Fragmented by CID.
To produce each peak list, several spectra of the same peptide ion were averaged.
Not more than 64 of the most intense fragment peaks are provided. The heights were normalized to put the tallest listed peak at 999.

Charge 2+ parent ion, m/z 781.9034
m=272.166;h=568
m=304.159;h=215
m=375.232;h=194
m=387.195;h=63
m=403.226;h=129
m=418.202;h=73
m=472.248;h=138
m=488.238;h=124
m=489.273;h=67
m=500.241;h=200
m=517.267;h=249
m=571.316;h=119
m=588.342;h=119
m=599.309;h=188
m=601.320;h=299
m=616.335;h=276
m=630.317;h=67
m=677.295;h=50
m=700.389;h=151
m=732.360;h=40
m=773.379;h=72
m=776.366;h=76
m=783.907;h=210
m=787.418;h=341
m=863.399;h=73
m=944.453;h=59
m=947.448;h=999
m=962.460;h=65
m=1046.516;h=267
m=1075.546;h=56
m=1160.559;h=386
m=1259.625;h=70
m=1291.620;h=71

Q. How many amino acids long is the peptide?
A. It contains 14 residues.

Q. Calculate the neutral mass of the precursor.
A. A neutral mass of 1561.792 Da follows from (m/z − 1.00728) × 2.

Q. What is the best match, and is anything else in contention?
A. VGFVNVC(+57.02)SVLTDPR
Probability correct: 0.99
Not ruled out: none in contention

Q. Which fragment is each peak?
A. y2 = 272.166, b3 = 304.159, a4 = 375.232, y3 = 387.195, b4 = 403.226, internal-GFVN = 418.202, y4 = 488.238, a5 = 489.273, b5-NH3 = 500.241, b5 = 517.267, a6 = 588.342, b6-NH3 = 599.309, y5 = 601.320, b6 = 616.335, y11^2 = 630.317, y6 = 700.389, y13^2 = 732.360, precursor-NH3^2 = 773.379, b7 = 776.366, y7 = 787.418, b8 = 863.399, b9-H2O = 944.453, y8 = 947.448, b9 = 962.460, y9 = 1046.516, b10 = 1075.546, y10 = 1160.559, y11 = 1259.625, b12 = 1291.620

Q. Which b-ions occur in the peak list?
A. b3, b4, b5, b6, b7, b8, b9, b10 and b12.

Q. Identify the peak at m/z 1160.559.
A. For m/z 1160.559, the assignment is y10: the last 10 residues (NVCSVLTDPR), charge 1+.

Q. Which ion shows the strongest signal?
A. The peak at m/z 947.448 is the ion y8, which here means the last 8 residues (CSVLTDPR), charge 1+.

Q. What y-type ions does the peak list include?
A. y2, y3, y4, y5, y6, y7, y8, y9, y10, y11 and y13.